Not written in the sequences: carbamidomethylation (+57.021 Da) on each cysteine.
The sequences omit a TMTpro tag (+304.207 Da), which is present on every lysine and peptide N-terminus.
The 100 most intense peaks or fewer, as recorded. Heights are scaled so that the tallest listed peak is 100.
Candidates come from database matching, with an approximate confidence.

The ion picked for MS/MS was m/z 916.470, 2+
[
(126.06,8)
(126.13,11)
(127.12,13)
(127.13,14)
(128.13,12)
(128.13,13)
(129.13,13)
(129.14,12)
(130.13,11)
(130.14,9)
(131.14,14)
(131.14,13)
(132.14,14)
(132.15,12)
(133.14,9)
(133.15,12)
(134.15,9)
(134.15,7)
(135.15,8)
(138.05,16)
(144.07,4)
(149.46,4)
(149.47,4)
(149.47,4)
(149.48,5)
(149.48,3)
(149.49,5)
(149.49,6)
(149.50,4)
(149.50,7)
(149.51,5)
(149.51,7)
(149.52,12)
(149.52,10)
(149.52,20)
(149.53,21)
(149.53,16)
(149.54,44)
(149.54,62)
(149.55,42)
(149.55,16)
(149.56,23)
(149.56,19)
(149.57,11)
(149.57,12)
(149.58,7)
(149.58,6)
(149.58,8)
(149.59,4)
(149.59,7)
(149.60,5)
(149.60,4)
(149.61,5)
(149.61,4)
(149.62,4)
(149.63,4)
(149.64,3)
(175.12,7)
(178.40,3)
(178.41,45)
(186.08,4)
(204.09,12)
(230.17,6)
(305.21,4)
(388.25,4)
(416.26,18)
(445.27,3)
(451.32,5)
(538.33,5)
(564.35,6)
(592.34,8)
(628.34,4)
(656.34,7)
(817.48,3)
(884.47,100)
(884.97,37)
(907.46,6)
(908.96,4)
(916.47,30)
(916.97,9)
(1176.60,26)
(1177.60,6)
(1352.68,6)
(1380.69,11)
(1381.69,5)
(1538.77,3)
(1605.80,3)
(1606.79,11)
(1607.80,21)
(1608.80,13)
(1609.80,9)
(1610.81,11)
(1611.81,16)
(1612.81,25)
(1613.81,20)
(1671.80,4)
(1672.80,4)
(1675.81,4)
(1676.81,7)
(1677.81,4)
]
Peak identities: 884.47 parent-CH4SO(2+), 884.97 parent-CH4SO(2+)+i, 916.47 parent(2+), 1176.60 y10, 416.26 y3, 127.13 tag reporter, 132.14 tag reporter, 131.14 tag reporter, 131.14 tag reporter, 129.13 tag reporter, 127.12 tag reporter, 128.13 tag reporter, 128.13 tag reporter, 132.15 tag reporter, 129.14 tag reporter, 133.15 tag reporter, 1380.69 y12, 130.13 tag reporter, 126.13 tag reporter, 916.97 parent(2+)+i, 133.14 tag reporter, 134.15 tag reporter, 130.14 tag reporter, 592.34 b3-CH4SO, 135.15 tag reporter, 175.12 y1, 134.15 tag reporter, 656.34 b3, 907.46 y7, 1352.68 b10-CH4SO, 1177.60 y10+i, 1381.69 y12+i, 305.21 tag ion, 628.34 a3, 445.27 b2-CH4SO
Best candidate: M[+15.9949]GFPATTFQDIQR
How sure: 0.90
PTMs: oxidation on M1; Chemical formula: C75[13C]7H127N19[15N]2O24S; Theoretical neutral mass: 1830.9259 Da; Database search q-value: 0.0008; Protein: Conserved oligomeric Golgi complex subunit 4 (COG4, Q9H9E3); Position in protein: 499-511; Protein's organism: Homo sapiens; Order not shown by the fragments: G2-F3, P4-T6, T7-D10, I11-Q12

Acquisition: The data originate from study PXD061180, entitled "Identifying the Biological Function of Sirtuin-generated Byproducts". Sample organism: Homo sapiens. Experimental condition: strain: HCT116; material: cell lysate; extract: soluble fraction after 48-58 °C heat gradient; multiplexed treatments: water control, O-acetyl-ADP-ribose, ADP-ribose, nicotinamide, NAD, AMP (1 mM each). Digest: trypsin. Spectra from Orbitrap Fusion Lumos, fragmentation method HCD.